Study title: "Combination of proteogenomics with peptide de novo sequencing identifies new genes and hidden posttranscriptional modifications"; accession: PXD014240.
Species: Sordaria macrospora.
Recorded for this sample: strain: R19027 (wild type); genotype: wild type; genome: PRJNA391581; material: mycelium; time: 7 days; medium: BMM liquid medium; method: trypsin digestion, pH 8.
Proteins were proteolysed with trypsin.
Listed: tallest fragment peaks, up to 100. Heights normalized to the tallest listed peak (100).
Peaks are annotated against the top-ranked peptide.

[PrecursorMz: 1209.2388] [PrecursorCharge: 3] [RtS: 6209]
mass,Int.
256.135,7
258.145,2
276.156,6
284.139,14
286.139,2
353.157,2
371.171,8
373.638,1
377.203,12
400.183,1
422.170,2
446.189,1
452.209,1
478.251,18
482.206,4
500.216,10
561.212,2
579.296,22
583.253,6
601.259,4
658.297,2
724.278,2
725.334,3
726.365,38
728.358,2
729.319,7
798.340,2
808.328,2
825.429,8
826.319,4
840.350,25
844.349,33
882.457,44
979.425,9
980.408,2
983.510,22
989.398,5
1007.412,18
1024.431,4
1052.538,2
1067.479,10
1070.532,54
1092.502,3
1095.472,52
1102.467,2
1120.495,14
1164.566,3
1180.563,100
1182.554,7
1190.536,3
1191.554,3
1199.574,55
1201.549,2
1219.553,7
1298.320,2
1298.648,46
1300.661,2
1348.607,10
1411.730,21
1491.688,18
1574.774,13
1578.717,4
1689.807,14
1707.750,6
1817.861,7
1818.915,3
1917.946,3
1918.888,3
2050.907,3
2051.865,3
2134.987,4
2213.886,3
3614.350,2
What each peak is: {"y2 +EK": 276.156, "y3 +T": 377.203, "y4 +T": 478.251, "y5 +T": 579.296, "y6 +F": 726.365, "y7 +V": 825.429, "y8 +G": 882.457, "y9 +T": 983.510, "y10 +S": 1070.532, "y11 +E": 1199.574, "y12 +V": 1298.648, "y13 +I": 1411.730, "y14 +Y": 1574.774, "y15 +D": 1689.807, "y17 +GA": 1817.861, "y20 +SET": 2134.987, "b5": 725.334, "b6 +D": 840.350, "b8 +PS": 1024.431, "b9 +A": 1095.472, "b12 +IPW": 1491.688, "b13 +S": 1578.717, "b14 +E": 1707.750, "b18": 2051.865, "y2-H2O": 258.145, "y10-H2O": 1052.538, "y11-NH3": 1182.554, "b3-H2O": 422.170, "b8-NH3": 1007.412, "b10-H2O": 1190.536, "b10-NH3": 1191.554, "b17-H2O": 1918.888, "a9": 1067.479, "int PW": 284.139, "int PWS-H2O": 353.157, "int PWS": 371.171, "int PWSE": 500.216, "int PWSET": 601.259}
Best candidate: [Formyl]-FYTERDPSAIPWSETGADYIVESTGVFTTTEK, probability 0.60; FYT[Formyl]ERDPSAIPWSETGADYIVESTGVFTTTEK, probability 0.15
Positional isomers that this scan does not fully resolve.
Precursor neutral mass: 3624.695 Da